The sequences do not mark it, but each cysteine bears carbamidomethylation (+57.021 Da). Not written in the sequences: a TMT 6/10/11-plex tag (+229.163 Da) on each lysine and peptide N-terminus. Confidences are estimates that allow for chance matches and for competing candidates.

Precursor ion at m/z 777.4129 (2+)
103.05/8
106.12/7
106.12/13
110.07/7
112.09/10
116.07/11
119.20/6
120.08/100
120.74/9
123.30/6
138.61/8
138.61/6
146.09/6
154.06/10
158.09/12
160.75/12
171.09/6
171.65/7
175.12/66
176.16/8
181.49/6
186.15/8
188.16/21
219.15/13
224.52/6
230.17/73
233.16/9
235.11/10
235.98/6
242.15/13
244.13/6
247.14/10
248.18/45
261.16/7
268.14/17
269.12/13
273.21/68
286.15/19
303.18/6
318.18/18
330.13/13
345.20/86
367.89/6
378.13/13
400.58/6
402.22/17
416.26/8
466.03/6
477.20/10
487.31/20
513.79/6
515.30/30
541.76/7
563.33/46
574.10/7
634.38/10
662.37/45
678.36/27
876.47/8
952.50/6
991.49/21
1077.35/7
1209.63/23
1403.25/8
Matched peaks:
- 175.12: y1+ +R
- 303.18: y2+ +Q
- 416.26: y3+ +L
- 563.33: y4+ +F
- 678.36: y5+ +D
- 1209.63: y10+
- 345.20: b1+ +N(+0.98)
- 402.22: b2+ +G
- 515.30: b3+ +I
- 662.37: b4+ +F
- 876.47: b6+ +VD
- 991.49: b7+ +D
- 158.09: y1-NH3+
- 286.15: y2-NH3+
- 487.31: a3+
- 634.38: a4+
- 219.15: internal-FV-CO
- 233.16: internal-IF-CO
- 242.15: internal-LQ
- 247.14: internal-FV
- 261.16: internal-IF
- 318.18: internal-GIF
- 330.13: internal-VDD
- 378.13: internal-DDF
- 477.20: internal-FVDD
- 112.09: imm. R-NH3
- 120.08: imm. F
- 230.17: intact tag
Assignment: N(+0.98)GIFVDDFLQR
Assignment confidence: high, 99%
Modifications: deamidation on N1
Elemental formula: C68[13C]4H109N16[15N]O21
Mass error: +1.5 ppm
Share of listed intensity explained: 65%
Measured neutral mass: 1552.811 Da

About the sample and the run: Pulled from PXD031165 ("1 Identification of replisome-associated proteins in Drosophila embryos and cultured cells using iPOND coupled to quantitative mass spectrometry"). Sample from Drosophila melanogaster. The sample: material: whole embryos; time: 3-5 h after egg laying (post-MZT); extract: iPOND streptavidin pull-down of EdU-labelled nascent chromatin; multiplexed conditions: EdU pulse and thymidine chase replicates. The digesting enzyme was trypsin. The technique used to fragment the peptides was HCD.